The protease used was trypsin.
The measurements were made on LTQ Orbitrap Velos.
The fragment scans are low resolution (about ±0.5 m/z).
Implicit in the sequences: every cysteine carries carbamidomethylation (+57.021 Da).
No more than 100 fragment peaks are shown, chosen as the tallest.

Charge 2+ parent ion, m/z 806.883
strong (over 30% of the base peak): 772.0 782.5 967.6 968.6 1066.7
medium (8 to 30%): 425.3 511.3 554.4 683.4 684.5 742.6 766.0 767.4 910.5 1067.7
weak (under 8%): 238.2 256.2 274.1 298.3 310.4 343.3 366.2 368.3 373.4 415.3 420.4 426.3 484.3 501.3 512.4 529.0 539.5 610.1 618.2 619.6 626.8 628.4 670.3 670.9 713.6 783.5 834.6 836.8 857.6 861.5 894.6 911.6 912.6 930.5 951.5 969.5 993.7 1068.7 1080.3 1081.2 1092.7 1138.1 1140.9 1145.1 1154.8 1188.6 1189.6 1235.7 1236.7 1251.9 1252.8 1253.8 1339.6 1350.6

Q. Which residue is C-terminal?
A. Arginine, symbol R.

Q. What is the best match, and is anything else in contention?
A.
1. EGSSWVGEVEKYSR	99%

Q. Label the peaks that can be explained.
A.
mz,ion
274.1,b3
343.3,b4-18
425.3,y3
426.3,y3 13C
484.3,y8^2+
628.4,b6-18
742.6,y13^2+
910.5,y7
911.6,y7 13C
967.6,y8
968.6,y8 13C
1066.7,y9
1067.7,y9 13C
1188.6,b11
1252.8,y10

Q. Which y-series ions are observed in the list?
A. y3, y7, y8, y9, y10 and y13.